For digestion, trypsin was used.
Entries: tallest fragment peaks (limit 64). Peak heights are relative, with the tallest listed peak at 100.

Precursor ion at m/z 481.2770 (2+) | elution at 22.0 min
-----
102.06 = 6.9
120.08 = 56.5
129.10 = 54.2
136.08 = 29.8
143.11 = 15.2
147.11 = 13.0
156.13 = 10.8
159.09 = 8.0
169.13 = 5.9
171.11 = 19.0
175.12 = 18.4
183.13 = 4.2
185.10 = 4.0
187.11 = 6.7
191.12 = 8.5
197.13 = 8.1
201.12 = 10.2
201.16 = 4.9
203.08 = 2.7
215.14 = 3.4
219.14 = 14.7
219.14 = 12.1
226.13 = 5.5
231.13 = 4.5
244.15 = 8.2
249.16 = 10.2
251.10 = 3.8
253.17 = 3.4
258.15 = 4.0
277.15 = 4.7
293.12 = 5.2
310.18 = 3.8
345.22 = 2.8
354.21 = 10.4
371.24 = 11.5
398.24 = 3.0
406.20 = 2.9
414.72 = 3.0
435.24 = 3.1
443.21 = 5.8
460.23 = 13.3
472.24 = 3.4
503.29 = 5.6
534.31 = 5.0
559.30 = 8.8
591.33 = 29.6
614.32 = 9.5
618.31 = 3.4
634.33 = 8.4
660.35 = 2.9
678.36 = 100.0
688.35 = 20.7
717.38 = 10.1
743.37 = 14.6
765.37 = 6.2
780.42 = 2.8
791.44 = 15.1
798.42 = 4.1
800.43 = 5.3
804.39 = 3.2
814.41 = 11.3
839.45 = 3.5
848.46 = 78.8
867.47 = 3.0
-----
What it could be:
1) IGISGYPVR (99%)
Modifications: none
Formula: C44H72N12O12
Calculated monoisotopic mass: 960.5393 Da
Explained intensity: 44%
Cleavages seen: 7 of 8
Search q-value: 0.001
Residues the ladder does not order: P7-V8
Fragment assignments:
136.08 Y immonium
171.11 b2
175.12 y1
197.13 PV internal
201.12 IS internal
258.15 GIS internal
354.21 y3-17
371.24 y3
534.31 y4
591.33 y5
660.35 y6-18
678.36 y6
791.44 y7
848.46 y8